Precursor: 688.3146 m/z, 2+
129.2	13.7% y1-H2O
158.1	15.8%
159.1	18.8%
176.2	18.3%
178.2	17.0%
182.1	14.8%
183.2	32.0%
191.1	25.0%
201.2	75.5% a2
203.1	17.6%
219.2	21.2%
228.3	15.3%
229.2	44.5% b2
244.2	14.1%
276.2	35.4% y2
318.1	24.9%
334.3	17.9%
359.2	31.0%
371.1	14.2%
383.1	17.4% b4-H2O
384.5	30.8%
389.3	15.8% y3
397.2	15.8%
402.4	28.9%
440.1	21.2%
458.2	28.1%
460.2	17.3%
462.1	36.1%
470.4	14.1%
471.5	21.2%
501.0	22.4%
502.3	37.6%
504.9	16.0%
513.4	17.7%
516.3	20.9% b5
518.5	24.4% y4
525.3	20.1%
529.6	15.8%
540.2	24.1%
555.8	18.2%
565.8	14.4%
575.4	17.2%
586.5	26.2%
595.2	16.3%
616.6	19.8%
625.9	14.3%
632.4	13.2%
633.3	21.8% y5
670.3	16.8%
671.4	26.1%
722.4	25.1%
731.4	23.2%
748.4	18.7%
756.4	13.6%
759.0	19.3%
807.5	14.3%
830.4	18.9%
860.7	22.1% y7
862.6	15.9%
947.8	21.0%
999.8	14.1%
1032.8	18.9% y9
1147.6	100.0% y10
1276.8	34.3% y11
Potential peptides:
1. VEDGDNLDEIEK	0.99
Modified residues: none
Chemical formula: C56H90N14O26
Backbone bonds with an ion: 8 of 11
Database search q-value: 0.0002
From protein: Transketolase (DR_2256, Q9RS71)
Observed mass: 1374.615 Da
Order not shown by the fragments: G4-D5, N6-L7, E11-K12

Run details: Digestion of the proteins employed trypsin. Ions fragmented via HCD. Fragment masses are of low resolution, good to about 0.5 m/z.